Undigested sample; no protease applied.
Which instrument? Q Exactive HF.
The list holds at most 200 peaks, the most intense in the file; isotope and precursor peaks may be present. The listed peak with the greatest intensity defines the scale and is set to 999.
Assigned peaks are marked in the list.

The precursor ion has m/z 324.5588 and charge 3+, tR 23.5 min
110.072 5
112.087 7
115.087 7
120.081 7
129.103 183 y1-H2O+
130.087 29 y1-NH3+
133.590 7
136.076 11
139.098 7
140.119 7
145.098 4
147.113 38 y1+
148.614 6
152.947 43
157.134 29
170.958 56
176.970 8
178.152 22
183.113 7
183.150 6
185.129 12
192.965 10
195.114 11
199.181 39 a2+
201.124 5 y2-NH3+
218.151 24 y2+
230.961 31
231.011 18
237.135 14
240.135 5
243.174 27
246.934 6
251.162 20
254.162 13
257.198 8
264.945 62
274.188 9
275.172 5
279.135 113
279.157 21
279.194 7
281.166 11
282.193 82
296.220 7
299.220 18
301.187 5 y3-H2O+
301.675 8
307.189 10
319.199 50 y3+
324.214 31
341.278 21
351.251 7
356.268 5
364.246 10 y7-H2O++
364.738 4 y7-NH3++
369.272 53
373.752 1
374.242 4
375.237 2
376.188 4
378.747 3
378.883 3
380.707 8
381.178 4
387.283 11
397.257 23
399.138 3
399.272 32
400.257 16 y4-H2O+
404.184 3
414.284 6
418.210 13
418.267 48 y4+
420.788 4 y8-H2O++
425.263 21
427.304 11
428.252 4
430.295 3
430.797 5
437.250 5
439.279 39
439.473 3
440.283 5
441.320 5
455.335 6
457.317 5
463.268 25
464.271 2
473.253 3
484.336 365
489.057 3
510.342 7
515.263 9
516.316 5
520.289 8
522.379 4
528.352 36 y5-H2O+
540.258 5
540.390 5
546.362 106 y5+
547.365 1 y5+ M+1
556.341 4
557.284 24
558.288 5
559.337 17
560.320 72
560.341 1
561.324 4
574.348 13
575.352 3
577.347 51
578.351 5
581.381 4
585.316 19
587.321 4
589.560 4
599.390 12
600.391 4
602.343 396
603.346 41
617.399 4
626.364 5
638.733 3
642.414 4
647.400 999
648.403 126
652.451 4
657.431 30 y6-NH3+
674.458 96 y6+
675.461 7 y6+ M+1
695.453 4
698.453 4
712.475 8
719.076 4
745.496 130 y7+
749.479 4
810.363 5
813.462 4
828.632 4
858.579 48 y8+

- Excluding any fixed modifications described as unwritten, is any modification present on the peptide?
  No reportable modification.

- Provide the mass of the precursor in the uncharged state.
  Neutral mass: 970.655 Da; formula: (m/z − 1.00728) × 3.

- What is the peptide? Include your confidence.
  ILAKKVTAK
Confidence: near certain

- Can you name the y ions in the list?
  y1, y2, y3, y4, y5, y6, y7 and y8.

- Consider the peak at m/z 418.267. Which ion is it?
  The signal at m/z 418.267 corresponds to y4+, namely the last 4 residues (VTAK), charge 1+.

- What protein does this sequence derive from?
  Claspin (CLSPN, Q9HAW4), residues 1208 to 1216.

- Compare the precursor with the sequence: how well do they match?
  By calculation the m/z is 324.5586, which means an error of +0.7 ppm.